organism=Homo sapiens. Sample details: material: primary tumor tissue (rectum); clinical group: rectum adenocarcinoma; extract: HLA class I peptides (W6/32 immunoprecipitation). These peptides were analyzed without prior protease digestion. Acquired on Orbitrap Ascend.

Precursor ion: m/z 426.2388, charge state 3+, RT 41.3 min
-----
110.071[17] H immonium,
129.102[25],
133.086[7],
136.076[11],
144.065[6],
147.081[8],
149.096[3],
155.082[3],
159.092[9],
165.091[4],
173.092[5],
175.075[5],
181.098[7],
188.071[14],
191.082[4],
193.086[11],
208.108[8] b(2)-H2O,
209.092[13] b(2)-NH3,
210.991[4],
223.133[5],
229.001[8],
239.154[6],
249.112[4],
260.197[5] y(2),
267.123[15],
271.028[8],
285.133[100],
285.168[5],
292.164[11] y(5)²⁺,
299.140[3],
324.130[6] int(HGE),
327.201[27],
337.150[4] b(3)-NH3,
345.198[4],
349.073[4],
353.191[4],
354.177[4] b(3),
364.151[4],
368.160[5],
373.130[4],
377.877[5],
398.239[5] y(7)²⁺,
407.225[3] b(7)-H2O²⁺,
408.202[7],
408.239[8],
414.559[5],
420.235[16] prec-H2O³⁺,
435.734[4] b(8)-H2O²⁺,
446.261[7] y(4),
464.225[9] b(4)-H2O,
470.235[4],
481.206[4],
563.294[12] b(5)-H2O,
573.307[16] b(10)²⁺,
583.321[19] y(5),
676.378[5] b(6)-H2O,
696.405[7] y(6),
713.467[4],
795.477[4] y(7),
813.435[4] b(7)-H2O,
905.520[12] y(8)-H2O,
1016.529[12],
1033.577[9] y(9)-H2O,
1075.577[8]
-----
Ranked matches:
* QPQQVIHGEKL | almost certain
Formula: C56H93N17O17
Calculated mass: 1275.6935 Da
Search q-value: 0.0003
Species: Homo sapiens
Order taken from the database: Q1-Q3, G8-E9